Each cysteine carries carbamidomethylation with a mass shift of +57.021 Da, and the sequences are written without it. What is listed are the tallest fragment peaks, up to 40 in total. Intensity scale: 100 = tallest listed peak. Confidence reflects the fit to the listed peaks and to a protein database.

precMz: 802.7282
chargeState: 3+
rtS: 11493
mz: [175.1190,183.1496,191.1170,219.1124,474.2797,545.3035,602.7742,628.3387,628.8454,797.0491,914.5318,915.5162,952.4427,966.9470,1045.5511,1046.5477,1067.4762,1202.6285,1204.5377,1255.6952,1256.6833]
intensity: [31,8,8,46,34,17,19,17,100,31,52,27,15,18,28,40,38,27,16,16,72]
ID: FVIRDGLICQHDDTFDLWR
Confidence: strong
Modified residues: only the fixed ones
Precursor error: +1.7 ppm
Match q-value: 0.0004
Organism: Pseudomonas putida
Measured neutral mass: 2405.163 Da
Order not shown by the fragments: F1-I8, C9-Q10, D13-D16, L17-W18
Fragment ions: b8 914.5318, y8 1067.4762, y3 474.2797, precursor-NH3^3 797.0491, y1 175.1190, b10 1202.6285, y9^2 602.7742, b16^2 966.9470, y9 1204.5377, y7 952.4427

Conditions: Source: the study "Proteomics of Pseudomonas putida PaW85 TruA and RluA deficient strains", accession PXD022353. The sample material stems from Pseudomonas putida KT2440. Experimental condition: strain: PaW85 (KT2440 isogenic); material: whole cells; genotype: rluA deletion; medium: M9 glucose + casamino acids; time: mid-log phase. The proteins were cleaved with trypsin. Instrument used: LTQ Orbitrap XL.